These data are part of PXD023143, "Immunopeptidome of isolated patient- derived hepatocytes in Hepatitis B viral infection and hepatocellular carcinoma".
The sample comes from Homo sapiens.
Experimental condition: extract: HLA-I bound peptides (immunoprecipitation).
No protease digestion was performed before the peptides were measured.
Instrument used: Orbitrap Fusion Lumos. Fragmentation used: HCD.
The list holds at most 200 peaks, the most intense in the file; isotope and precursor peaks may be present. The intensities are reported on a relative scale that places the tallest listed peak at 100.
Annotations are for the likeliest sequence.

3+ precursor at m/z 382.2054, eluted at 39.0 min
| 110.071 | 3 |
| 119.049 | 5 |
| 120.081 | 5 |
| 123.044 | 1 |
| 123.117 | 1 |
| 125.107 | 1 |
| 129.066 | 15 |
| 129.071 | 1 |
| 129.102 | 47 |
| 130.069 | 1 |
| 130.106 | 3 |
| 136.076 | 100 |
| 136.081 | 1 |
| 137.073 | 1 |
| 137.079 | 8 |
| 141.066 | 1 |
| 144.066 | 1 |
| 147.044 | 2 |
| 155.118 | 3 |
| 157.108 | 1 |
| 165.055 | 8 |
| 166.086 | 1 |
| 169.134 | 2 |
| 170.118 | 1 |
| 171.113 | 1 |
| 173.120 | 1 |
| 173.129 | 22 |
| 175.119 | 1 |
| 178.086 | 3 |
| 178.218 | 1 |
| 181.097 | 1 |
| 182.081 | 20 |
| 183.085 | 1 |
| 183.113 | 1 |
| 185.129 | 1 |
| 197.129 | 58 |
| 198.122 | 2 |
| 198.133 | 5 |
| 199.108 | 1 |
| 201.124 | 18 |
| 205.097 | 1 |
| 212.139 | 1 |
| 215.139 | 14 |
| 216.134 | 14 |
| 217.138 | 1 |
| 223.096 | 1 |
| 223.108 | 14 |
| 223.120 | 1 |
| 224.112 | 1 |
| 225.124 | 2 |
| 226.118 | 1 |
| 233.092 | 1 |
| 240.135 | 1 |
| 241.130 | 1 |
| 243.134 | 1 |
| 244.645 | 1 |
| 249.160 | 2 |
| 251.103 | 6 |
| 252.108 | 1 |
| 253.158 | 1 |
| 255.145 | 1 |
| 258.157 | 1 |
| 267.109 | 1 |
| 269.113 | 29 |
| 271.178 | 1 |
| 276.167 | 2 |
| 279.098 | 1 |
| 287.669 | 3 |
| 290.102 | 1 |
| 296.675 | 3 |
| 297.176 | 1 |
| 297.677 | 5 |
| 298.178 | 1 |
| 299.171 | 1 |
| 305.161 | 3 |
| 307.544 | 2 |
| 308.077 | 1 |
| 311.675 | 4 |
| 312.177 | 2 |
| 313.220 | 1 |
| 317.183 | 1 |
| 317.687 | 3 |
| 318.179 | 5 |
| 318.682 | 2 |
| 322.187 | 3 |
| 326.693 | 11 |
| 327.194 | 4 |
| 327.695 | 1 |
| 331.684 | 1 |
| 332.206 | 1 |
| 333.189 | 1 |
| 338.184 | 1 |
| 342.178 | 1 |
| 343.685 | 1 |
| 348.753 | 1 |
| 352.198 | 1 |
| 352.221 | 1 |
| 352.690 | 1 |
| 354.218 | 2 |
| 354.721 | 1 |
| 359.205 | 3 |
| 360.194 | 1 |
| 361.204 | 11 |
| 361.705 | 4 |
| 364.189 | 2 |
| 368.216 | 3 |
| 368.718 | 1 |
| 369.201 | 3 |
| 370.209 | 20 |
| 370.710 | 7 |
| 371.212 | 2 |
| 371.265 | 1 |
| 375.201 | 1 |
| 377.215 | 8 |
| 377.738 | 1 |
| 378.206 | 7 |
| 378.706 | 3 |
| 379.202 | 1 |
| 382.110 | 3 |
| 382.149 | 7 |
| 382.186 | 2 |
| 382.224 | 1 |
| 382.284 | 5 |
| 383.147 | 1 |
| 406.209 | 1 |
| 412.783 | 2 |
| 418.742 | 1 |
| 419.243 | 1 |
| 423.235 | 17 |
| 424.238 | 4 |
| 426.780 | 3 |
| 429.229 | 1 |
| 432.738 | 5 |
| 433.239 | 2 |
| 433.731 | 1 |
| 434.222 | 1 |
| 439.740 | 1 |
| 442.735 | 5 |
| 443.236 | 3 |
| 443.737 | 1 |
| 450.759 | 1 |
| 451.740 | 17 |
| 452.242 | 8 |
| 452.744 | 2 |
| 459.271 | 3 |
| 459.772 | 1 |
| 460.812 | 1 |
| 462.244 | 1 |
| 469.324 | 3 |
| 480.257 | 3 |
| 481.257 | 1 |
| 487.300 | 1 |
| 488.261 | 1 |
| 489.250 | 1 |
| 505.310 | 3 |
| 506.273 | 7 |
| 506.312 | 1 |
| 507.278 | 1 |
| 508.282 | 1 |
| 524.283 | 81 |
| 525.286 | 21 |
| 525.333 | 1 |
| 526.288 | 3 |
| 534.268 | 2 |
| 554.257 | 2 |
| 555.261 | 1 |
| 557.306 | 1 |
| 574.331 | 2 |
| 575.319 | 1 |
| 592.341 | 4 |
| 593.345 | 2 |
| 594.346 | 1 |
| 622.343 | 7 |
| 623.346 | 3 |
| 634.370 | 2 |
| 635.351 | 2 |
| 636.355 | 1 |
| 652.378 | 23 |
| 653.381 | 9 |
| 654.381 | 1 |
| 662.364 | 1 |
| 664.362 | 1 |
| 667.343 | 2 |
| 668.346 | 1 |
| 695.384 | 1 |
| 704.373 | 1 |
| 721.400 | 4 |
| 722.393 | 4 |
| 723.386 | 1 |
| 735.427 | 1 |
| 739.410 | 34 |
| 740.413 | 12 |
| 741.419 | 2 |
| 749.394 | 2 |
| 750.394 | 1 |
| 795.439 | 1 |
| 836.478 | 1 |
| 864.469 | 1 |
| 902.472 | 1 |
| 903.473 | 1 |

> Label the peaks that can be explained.
ion	m/z
y1	166.086
y2	322.187
y3	423.235
y4	524.283
y5	652.378
y5++	326.693
y6	739.410
y6++	370.209
y7	902.472
y7++	451.740
y8++	508.282
b2	243.134
y2-NH3	305.161
y3-NH3	406.209
y4-H2O	506.273
y5-H2O	634.370
y5-NH3	635.351
y5-H2O++	317.687
y5-NH3++	318.179
y6-H2O	721.400
y6-H2O++	361.204
y7-H2O++	442.735
b2-H2O	225.124
a2	215.139
a3	378.206
internal-SK-H2O	198.122
internal-SK	216.134
internal-YS-CO	223.108
internal-YS-H2O	233.092
internal-YS	251.103
internal-TR	258.157
internal-SKT-H2O	299.171
internal-SKT	317.183
internal-TTR	359.205
internal-IYS	364.189
internal-KTTR	487.300
imm F	120.081
imm Y	136.076
imm Y isotope	137.079
internal-SK isotope	217.138
internal-YS-CO isotope	224.112
internal-YS isotope	252.108
y5-NH3++ isotope	318.682
y5++ isotope	327.194
y5++ 2nd isotope	327.695
y6-H2O++ isotope	361.705
y6++ isotope	370.710
y6++ 2nd isotope	371.212
y3 isotope	424.238
y7-H2O++ isotope	443.236
y7-H2O++ 2nd isotope	443.737
y7++ isotope	452.242
y7++ 2nd isotope	452.744
y4-H2O isotope	507.278
y4 isotope	525.286
y4 2nd isotope	526.288
y5-NH3 isotope	636.355
y5 isotope	653.381
y5 2nd isotope	654.381
y6 isotope	740.413
y6 2nd isotope	741.419
y7 isotope	903.473

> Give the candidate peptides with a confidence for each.
EIYSKTTRF [0.99]

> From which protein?
Replication factor C subunit 2 (RFC2, P35250), residues 159 to 167.